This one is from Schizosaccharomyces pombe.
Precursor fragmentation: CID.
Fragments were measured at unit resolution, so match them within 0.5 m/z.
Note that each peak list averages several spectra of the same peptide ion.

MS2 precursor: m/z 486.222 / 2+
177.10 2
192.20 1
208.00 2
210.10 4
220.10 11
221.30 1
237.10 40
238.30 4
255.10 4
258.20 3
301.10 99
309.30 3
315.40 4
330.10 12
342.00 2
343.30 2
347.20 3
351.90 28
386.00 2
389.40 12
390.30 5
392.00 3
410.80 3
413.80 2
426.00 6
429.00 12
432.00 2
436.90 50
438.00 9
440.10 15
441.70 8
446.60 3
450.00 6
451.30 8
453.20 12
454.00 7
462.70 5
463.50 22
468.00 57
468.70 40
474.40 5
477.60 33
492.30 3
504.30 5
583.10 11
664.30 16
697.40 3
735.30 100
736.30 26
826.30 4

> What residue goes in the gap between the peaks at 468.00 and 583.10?
Subtraction gives 115.10, which matches the residue mass of aspartate (D) (115.03).

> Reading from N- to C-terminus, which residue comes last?
It is lysine (K).

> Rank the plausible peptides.
1. VHAC(+57.02)DNQK [very strong, 99%]

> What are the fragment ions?
220.10 -> b2-NH3, 237.10 -> b2, 258.20 -> y2-NH3, 389.40 -> y3, 436.90 -> y7^2, 440.10 -> a4, 468.00 -> b4, 477.60 -> prec-H2O^2, 504.30 -> y4, 583.10 -> b5, 664.30 -> y5, 697.40 -> b6, 735.30 -> y6, 736.30 -> y6 isotope

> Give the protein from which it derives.
Non-classical export protein 2 homolog (fhn1, O74333), residues 102 to 109.

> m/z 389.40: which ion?
m/z 389.40 is y3: the last 3 residues (NQK), charge 1+.